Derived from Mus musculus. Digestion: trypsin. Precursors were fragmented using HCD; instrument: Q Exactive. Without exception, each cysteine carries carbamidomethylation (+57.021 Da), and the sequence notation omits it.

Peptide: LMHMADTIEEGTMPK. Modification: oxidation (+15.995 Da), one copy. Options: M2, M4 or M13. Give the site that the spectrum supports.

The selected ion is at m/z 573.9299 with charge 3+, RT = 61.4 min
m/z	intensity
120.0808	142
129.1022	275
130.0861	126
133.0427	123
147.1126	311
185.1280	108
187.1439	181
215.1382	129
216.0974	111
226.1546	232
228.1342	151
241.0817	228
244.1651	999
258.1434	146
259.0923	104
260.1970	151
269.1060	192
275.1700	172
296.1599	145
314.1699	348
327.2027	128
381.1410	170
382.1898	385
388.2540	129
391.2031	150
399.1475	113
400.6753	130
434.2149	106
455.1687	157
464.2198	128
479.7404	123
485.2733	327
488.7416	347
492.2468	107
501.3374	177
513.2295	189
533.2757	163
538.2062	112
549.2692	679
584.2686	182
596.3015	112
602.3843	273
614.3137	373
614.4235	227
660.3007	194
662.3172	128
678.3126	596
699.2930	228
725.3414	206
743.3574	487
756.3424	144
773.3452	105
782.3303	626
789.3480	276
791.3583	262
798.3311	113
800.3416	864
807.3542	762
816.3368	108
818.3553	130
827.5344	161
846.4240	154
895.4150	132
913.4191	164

Modification site M13, peptide LMHMADTIEEGTM(+15.99)PK. Compatible with y5 at 549.2692, b7 at 800.3416 and y7 at 807.3542: M13. Not compatible: M4. The modification must be on M13, not on M2, to fit y5 at 549.2692, b7 at 800.3416 and y7 at 807.3542.

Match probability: 99%
Labelled peaks: y1-H2O 129.1022, y1-NH3 130.0861, y1 147.1126, int TI-CO 187.1439, int TI 215.1382, y2-H2O 226.1546, int EE-H2O 241.0817, y2 244.1651, int EE 259.0923, int MH 269.1060, y3-CH4SO 327.2027, b3 382.1898, y3 391.2031, b7(2+) 400.6753, int HMAD 455.1687, y5-CH4SO 485.2733, y4 492.2468, b4 513.2295, y5 549.2692, b5 584.2686, y6-CH4SO 614.3137, y6-H2O 660.3007, y6 678.3126, b6 699.2930, y7-CH4SO 743.3574, b7-H2O 782.3303, y7-H2O 789.3480, b7 800.3416, y7 807.3542, b8-H2O 895.4150, b8 913.4191